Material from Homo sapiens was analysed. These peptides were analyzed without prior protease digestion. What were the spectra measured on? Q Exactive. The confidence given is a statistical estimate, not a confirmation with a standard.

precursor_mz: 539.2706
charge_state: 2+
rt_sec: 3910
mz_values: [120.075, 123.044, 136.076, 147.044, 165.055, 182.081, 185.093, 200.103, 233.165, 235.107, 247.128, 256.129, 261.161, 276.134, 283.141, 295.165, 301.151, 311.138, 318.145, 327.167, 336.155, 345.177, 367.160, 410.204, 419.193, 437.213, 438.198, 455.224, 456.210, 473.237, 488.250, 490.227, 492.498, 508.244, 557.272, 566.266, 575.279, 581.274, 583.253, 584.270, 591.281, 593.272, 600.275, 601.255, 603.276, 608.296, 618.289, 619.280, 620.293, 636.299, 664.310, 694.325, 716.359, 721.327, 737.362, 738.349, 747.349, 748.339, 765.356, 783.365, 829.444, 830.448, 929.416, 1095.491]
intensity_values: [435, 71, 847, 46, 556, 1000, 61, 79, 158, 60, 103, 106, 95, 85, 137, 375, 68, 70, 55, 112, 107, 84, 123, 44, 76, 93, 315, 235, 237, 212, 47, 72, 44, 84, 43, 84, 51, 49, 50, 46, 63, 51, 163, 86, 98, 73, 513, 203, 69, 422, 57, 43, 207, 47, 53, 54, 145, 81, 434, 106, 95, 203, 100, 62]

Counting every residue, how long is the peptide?
Its length is 9 residues.

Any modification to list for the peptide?
No, none.

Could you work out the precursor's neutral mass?
That works out to 1076.527 Da: (m/z − 1.00728) × 2.

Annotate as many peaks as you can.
{"y1 +Y": 182.08, "y2 +L": 295.17, "b2 +QA": 200.10, "b3 +T": 301.15, "b5 +TA": 473.24, "b6 +Y": 636.30, "b7 +F": 783.37, "b3-H2O": 283.14, "b5-H2O": 455.22, "b5-NH3": 456.21, "b6-H2O": 618.29, "b7-H2O": 765.36, "internal FL-CO": 233.17, "internal AY": 235.11, "internal FL": 261.16, "internal YF": 311.14, "internal TAY-H2O": 318.15, "internal TAY": 336.16, "internal ATTA": 345.18, "imm Y": 136.08}

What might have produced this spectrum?
QATTAYFLY
Confidence: firm